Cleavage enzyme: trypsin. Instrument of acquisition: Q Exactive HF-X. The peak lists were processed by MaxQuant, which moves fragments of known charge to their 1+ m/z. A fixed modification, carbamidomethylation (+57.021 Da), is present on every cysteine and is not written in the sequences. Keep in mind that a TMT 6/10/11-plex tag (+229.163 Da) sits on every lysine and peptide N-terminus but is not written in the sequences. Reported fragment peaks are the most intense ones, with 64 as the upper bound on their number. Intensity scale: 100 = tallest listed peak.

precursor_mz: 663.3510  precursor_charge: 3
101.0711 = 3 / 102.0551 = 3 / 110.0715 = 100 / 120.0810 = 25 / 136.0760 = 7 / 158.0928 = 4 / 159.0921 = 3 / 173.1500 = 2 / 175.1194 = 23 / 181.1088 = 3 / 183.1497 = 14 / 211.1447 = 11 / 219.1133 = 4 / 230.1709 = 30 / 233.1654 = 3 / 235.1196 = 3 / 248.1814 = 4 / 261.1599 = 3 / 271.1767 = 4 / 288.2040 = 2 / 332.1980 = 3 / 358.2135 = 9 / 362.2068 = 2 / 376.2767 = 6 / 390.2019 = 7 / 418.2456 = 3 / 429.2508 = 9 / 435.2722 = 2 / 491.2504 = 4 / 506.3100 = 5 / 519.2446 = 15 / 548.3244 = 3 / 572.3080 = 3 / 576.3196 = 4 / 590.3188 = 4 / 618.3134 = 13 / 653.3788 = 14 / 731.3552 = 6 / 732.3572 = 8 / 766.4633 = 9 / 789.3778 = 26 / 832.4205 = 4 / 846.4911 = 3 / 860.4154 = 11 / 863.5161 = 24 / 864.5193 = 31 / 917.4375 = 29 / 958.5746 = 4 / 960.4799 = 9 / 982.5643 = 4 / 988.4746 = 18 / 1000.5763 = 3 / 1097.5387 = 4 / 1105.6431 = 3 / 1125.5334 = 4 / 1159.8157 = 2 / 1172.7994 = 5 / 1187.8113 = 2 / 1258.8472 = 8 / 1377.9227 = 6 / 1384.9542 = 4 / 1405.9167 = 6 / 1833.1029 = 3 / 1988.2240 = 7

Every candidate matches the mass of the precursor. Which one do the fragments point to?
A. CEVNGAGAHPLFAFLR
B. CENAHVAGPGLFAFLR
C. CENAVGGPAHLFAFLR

(A)
b and y ions that find a matching peak: 17 for A, 8 for B and 10 for C.

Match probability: 0.99
Explained peaks: 102.06 [immonium E], 110.07 [immonium H], 120.08 [immonium F], 158.09 [y(1)-NH3], 175.12 [y(1)], 183.15 [int PL-CO], 211.14 [int PL], 219.11 [int FA], 230.17 [intact tag], 233.17 [int LF-CO], 235.12 [int HP], 261.16 [int LF], 271.18 [y(2)-NH3], 288.20 [y(2)], 332.20 [int LFA], 358.21 [int PLF], 362.21 [a(1)], 390.20 [b(1)], 418.25 [y(3)-NH3], 429.25 [int PLFA], 435.27 [y(3)], 491.25 [a(2)], 506.31 [y(4)], 519.24 [b(2)], 576.32 [int PLFAF], 590.32 [a(3)], 618.31 [b(3)], 653.38 [y(5)], 732.36 [b(4)], 766.46 [y(6)], 789.38 [b(5)], 832.42 [a(6)], 846.49 [y(7)-NH3], 860.42 [b(6)], 863.52 [y(7)], 917.44 [b(7)], 960.48 [a(8)], 988.47 [b(8)], 1000.58 [y(8)], 1097.54 [a(9)], 1125.53 [b(9)]